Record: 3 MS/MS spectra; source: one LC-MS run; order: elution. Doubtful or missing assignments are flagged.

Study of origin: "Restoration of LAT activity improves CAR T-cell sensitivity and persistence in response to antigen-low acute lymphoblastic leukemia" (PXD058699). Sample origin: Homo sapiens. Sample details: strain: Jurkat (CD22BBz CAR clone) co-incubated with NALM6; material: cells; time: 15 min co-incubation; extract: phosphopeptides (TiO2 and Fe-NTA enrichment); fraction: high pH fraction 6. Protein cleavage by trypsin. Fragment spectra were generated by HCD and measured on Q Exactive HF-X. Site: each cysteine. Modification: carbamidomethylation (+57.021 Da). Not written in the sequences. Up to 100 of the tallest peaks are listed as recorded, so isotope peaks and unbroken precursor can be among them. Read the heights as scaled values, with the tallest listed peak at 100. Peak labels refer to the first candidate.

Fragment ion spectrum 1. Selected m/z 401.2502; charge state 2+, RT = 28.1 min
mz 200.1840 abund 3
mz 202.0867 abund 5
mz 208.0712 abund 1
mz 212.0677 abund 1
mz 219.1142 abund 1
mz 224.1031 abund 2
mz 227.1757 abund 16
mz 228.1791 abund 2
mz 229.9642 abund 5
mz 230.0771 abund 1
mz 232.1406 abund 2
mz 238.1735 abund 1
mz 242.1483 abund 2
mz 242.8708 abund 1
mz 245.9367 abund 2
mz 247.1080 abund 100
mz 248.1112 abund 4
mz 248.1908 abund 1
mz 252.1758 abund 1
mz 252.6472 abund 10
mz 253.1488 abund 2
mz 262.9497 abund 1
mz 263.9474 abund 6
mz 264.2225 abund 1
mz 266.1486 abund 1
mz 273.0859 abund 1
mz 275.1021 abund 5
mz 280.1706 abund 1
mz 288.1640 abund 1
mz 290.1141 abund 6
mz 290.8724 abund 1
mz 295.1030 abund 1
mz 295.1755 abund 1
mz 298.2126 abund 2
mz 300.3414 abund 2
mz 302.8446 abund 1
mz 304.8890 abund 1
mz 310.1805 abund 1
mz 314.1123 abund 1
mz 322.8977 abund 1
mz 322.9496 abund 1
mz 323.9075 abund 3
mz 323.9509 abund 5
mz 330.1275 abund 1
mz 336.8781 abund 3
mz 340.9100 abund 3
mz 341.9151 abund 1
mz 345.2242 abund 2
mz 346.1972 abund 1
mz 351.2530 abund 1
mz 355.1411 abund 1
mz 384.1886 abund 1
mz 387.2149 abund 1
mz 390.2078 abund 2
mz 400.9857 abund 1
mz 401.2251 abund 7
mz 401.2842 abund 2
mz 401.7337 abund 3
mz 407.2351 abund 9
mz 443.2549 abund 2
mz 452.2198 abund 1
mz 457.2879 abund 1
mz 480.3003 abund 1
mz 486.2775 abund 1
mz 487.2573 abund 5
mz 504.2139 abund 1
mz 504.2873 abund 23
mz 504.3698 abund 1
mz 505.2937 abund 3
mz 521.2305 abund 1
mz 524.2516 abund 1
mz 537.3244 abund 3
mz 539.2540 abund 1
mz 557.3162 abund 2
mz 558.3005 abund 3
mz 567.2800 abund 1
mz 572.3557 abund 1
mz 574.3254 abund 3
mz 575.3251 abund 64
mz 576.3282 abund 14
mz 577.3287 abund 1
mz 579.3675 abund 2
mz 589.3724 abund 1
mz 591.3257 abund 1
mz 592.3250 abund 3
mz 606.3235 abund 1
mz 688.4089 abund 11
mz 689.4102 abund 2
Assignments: [(227.18, "b_2"), (228.18, "b_2 isotope"), (252.65, "y_4++"), (253.15, "y_4++ isotope"), (266.15, "internal APP"), (288.16, "y_5++"), (298.21, "b_3"), (310.18, "y_2"), (390.21, "y_3-NH3"), (407.24, "y_3"), (486.28, "y_4-H2O"), (487.26, "y_4-NH3"), (504.29, "y_4"), (505.29, "y_4 isotope"), (557.32, "y_5-H2O"), (558.30, "y_5-NH3"), (575.33, "y_5"), (576.33, "y_5 isotope"), (577.33, "y_5 2nd isotope"), (688.41, "y_6"), (689.41, "y_6 isotope")]
Best hit: IIAPPER[Label:13C(6)] [0.98]
Modifications: a heavy SILAC label on R7; Calculated mass: 800.4852 Da

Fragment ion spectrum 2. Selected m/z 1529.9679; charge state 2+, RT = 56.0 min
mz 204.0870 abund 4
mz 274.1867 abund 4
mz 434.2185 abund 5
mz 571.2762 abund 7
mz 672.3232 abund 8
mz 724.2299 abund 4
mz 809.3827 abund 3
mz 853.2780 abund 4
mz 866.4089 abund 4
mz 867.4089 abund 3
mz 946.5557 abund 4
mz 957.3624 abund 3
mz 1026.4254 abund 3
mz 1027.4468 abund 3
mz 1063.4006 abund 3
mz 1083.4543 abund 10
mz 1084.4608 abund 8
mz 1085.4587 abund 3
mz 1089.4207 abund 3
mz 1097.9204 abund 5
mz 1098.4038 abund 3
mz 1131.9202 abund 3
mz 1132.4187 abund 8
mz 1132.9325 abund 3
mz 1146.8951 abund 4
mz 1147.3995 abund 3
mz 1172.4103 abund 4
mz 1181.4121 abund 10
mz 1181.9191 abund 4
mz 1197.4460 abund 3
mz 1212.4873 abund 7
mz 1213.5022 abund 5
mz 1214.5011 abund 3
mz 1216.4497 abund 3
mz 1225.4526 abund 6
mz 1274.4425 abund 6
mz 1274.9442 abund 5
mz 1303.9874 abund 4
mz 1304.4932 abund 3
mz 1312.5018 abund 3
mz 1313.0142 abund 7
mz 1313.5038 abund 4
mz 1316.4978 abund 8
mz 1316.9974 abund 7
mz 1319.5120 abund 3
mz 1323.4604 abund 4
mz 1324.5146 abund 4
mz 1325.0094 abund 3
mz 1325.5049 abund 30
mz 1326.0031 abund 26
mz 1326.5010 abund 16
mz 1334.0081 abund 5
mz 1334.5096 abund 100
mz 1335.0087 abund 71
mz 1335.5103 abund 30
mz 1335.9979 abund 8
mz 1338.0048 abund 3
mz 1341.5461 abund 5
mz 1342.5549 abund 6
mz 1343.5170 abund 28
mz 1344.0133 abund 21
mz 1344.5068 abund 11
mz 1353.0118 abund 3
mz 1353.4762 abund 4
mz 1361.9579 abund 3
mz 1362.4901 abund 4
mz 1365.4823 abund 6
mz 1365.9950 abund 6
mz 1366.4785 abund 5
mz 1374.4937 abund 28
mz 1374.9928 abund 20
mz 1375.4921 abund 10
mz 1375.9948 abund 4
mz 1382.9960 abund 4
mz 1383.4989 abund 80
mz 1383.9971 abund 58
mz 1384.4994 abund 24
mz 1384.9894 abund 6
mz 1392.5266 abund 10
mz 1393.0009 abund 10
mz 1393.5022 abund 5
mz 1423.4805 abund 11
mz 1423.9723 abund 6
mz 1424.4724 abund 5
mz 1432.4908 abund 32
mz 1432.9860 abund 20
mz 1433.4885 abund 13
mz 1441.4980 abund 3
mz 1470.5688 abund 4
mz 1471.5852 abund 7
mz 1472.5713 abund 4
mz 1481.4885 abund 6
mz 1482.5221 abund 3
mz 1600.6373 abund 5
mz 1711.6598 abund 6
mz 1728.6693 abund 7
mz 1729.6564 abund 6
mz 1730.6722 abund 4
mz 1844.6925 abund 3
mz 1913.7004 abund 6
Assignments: [(274.19, "y_2"), (434.22, "y_3"), (571.28, "y_4"), (672.32, "y_5"), (809.38, "y_6"), (866.41, "y_7"), (867.41, "y_7 isotope"), (1026.43, "y_8"), (1083.45, "y_9"), (1084.46, "y_9 isotope"), (1085.46, "y_9 2nd isotope"), (1212.49, "y_10"), (1324.51, "y_11-NH3"), (1341.55, "y_11"), (1342.55, "y_11 isotope"), (1470.57, "y_12"), (1711.66, "y_14-NH3"), (1728.67, "y_14")]
Best hit: AFGES[Phospho]S[Phospho]T[Phospho]ES[Phospho]DEEEEEGCGHTHCVR [0.75]

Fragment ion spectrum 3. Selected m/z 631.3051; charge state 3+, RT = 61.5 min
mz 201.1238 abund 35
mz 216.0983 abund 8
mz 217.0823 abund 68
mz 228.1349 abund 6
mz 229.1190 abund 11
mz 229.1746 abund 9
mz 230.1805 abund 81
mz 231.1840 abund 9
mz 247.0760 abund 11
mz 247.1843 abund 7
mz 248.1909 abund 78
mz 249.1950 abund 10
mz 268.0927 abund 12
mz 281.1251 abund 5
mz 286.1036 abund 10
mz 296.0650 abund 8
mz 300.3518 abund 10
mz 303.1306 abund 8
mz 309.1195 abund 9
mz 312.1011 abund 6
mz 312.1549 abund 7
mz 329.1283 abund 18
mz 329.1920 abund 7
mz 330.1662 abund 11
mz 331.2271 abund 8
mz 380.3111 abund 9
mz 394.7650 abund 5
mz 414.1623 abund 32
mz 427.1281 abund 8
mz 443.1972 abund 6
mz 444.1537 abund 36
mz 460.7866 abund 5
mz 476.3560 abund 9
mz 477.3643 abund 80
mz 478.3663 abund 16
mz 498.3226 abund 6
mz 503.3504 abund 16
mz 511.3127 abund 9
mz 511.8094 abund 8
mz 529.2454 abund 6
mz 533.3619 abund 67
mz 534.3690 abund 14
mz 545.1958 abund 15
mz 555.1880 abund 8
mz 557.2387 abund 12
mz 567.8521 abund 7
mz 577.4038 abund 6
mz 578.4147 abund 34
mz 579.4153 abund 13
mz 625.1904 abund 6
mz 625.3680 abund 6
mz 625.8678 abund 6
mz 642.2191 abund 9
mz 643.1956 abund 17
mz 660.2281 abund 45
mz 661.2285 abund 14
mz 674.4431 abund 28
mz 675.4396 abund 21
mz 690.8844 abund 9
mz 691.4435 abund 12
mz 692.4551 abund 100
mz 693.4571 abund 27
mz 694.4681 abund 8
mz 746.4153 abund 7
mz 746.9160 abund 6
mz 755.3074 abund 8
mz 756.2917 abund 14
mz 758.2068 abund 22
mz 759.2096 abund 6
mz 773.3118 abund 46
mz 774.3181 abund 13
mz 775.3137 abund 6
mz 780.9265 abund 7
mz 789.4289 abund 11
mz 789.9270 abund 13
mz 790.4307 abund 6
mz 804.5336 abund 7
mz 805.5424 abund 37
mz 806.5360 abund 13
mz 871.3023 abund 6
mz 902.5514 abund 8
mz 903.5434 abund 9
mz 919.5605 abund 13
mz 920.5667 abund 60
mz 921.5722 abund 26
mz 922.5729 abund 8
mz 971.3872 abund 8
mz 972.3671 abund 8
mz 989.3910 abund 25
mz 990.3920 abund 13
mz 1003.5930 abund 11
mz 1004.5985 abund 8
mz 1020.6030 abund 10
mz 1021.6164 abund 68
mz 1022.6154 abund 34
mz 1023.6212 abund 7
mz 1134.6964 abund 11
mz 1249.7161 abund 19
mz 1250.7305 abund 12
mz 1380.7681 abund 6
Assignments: [(201.12, "internal DI-CO"), (216.10, "internal NT"), (217.08, "b_2"), (228.13, "internal IN"), (229.12, "internal DI"), (230.18, "y_2-H2O"), (231.18, "y_2-H2O isotope"), (247.08, "internal MD"), (248.19, "y_2"), (249.20, "y_2 isotope"), (286.10, "b_3-H3PO4"), (296.07, "internal S[Phospho]Q"), (312.15, "internal DIT-H2O"), (330.17, "internal DIT"), (331.23, "internal TPK[Label:2H(4)]"), (380.31, "y_3"), (394.77, "y_7-NH3++"), (414.16, "b_4-H3PO4"), (460.79, "y_8++"), (477.36, "y_4"), (478.37, "y_4 isotope"), (511.31, "y_9++"), (511.81, "y_9++ isotope"), (567.85, "y_10++"), (578.41, "y_5"), (579.42, "y_5 isotope"), (625.37, "y_11++"), (625.87, "y_11++ isotope"), (660.23, "b_6-H3PO4"), (661.23, "b_6-H3PO4 isotope"), (674.44, "y_6-H2O"), (690.88, "y_12++"), (692.46, "y_6"), (693.46, "y_6 isotope"), (758.21, "b_6"), (759.21, "b_6 isotope"), (773.31, "b_7-H3PO4"), (774.32, "b_7-H3PO4 isotope"), (789.43, "y_14-H3PO4++"), (789.93, "y_14-H3PO4++ isotope"), (790.43, "y_14-H3PO4++ 2nd isotope"), (805.54, "y_7"), (902.55, "y_8-H2O"), (903.54, "y_8-NH3"), (920.57, "y_8"), (921.57, "y_8 isotope"), (922.57, "y_8 2nd isotope"), (989.39, "b_9-H3PO4"), (990.39, "b_9-H3PO4 isotope"), (1021.62, "y_9"), (1022.62, "y_9 isotope"), (1023.62, "y_9 2nd isotope"), (1134.70, "y_10"), (1249.72, "y_11"), (1380.77, "y_12")]
Best hit: SES[Phospho]QMDITDINTPK[Label:2H(4)]PK[Label:2H(4)] [0.90]; alternatively S[Phospho]ESQMDITDINTPK[Label:2H(4)]PK[Label:2H(4)] [0.05]
Positional isomers that this scan does not fully resolve.
Modifications: phosphorylation on S3, a SILAC label on K14 and a SILAC label on K16; Calculated mass: 1890.8886 Da; From protein: Neprilysin (MME, P08473)